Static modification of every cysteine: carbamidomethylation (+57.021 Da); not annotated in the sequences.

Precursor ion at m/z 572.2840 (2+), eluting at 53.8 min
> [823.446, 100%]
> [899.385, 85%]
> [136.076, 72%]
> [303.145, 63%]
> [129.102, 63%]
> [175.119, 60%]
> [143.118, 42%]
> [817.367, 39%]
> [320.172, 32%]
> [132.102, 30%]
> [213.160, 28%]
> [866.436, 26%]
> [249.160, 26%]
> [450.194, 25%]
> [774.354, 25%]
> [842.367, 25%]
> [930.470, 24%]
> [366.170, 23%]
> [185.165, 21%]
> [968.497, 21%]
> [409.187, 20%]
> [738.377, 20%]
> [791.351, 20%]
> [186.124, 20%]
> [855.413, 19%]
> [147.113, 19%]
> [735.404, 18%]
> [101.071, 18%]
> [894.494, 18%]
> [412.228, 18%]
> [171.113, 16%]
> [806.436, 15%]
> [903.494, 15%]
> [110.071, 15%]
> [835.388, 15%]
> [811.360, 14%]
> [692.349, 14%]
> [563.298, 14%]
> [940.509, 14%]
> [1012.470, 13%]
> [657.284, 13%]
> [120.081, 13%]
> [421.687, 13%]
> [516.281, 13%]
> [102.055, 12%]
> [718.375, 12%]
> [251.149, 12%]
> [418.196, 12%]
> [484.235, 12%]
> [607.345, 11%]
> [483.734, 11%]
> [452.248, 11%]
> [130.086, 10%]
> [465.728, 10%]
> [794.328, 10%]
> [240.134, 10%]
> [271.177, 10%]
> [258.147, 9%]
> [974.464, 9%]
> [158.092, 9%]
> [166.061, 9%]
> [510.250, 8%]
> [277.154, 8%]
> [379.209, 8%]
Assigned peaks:
m/z 132.10: y1
m/z 171.11: b2
m/z 379.21: b4
m/z 510.25: b5
m/z 657.28: b6
m/z 842.37: b8
m/z 421.69: b8²⁺
m/z 899.39: b9
m/z 450.19: b9²⁺
m/z 1012.47: b10
m/z 835.39: b9-CH4SO
m/z 143.12: a2
m/z 101.07: immonium Q
m/z 110.07: immonium H
Peptide: VAHAMM[+15.9949]GQGII [95%]
Molecular formula: C48H82N14O14S2
Calculated mass: 1142.5576 Da
Error: -3.7 ppm
Bond coverage: 7 of 10
Precursor neutral mass: 1142.553 Da
Order taken from the database: V1-A2, H3-A4, G7-Q8
Likely co-fragmented peptide: YRPQFYLR [z=2] - y1 175.12, b2 320.17, b5 692.35, y6 823.45, b6 855.41, b7 968.50

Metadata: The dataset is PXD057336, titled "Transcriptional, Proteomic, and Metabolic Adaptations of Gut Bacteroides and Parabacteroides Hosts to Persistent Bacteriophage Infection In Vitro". Digestion was done with trypsin. Instrument and fragmentation method: Orbitrap Exploris 480, HCD.